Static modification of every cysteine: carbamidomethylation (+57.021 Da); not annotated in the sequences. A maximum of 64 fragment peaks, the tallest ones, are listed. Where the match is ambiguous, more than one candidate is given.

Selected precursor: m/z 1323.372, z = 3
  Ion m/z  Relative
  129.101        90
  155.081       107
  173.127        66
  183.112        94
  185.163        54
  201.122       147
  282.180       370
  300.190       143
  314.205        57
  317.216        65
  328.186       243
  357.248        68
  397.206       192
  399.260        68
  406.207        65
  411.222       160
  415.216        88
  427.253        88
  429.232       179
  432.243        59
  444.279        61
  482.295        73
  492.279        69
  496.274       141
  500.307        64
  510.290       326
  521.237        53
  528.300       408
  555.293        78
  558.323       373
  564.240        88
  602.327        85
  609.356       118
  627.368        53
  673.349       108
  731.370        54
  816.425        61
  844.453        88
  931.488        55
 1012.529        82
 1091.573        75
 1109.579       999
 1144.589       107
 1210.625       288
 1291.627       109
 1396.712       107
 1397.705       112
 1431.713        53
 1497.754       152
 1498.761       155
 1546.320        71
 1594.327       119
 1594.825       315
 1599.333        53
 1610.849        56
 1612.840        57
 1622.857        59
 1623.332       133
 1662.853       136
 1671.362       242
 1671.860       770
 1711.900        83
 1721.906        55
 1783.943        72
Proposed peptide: VTVLDVPGPPGPVEISNVSAEKATLTWTPPLEDGGSPIK (probable)
Modifications: none
Molecular formula: C179H287N43O58
Explained intensity: 75%
Backbone bonds with an ion: 15 of 38
Protein match: Titin (TTN, Q8WZ42)
Organism: Homo sapiens
Fragment matches:
129.10 y1-H2O
155.08 int PG
173.13 a2
183.11 b2-H2O
201.12 b2
282.18 b3-H2O
300.19 b3
314.21 int TVL
328.19 int VLD
357.25 y3
406.21 int PGPPG
427.25 y4-NH3
429.23 int TVLD
444.28 y4
500.31 a5
510.29 b5-H2O
528.30 b5
555.29 y11++
558.32 y6
609.36 b6-H2O
627.37 b6
673.35 y7
1012.53 y10
1091.57 y11-H2O
1109.58 y11
1210.63 y12
1396.71 y13
1397.71 y13 13C
1497.75 y14
1498.76 y14 13C
1594.33 y31++
1594.83 y31++ 13C
1610.85 y15
1662.85 y33-NH3++
1671.36 y33++
1671.86 y33++ 13C

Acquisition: The sample originates from Homo sapiens. The sample: clinical group: histologically normal; time: fetal; material: heart; extract: basic reversed-phase peptide fractionation; method: basic reversed-phase fractionation, LTQ Orbitrap Elite; fraction: 26. The protease here was trypsin. The fragments were produced by HCD.